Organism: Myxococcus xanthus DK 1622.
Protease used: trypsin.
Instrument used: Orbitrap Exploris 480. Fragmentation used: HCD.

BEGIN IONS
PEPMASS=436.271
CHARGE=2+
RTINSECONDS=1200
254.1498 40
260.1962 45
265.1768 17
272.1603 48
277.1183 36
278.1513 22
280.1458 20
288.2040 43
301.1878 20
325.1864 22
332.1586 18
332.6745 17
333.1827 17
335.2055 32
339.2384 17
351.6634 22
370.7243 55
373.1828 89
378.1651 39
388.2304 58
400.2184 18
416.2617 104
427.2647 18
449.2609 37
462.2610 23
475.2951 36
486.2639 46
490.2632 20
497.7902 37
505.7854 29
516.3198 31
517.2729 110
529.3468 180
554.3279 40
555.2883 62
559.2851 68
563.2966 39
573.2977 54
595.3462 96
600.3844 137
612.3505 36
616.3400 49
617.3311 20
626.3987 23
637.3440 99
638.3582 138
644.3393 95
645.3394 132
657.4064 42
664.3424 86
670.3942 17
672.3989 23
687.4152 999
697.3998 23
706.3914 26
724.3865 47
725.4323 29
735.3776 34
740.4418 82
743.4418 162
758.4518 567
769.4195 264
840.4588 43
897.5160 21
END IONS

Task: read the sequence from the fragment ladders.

From precursor m/z 436.271 and charge 2+, the neutral mass comes to 870.527 Da.

Series: y; read from: C-terminus; start: water plus a proton (19.018):
y2 288.2040: +269.1862 = maybe L/I + R; order not shown
y3 416.2617: +128.0577 = Q
y4 529.3468: +113.0851 = L/I
y5 600.3844: +71.0376 = A
y6 687.4152: +87.0308 = S
y7 758.4518: +71.0366 = A
Mass difference, last y ion to MH+: 113.08 = L/I

From these steps alone: LASALQ<gap 269.1862>. Each L may be isoleucine.

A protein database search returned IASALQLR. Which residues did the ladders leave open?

269.1862 = LR (calculated 269.185)
Calculated mass 870.529 Da; observed 870.527 Da.

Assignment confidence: 99%
What each peak is:
| m/z | ion |
|---|---|
| 288.2040 | y2 +LR |
| 416.2617 | y3 +Q |
| 529.3468 | y4 +L |
| 265.1768 | y4++ |
| 600.3844 | y5 +A |
| 687.4152 | y6 +S |
| 758.4518 | y7 +A |
| 272.1603 | b3 +IAS |
| 670.3942 | y6-NH3 |
| 335.2055 | y6-H2O++ |
| 740.4418 | y7-H2O |
| 370.7243 | y7-H2O++ |
| 254.1498 | b3-H2O |
| 325.1864 | b4-H2O |
| 427.2647 | parent-H2O++ |
| 400.2184 | int SALQ |
Looks chimeric with: RTDLSAFENVR, charge 3, m/z 436.56; its peaks: b3 373.1828, y3 388.2304, b4 486.2639, y4 517.2729, b5 573.2977, b6 644.3393, y5 664.3424, y6 735.3776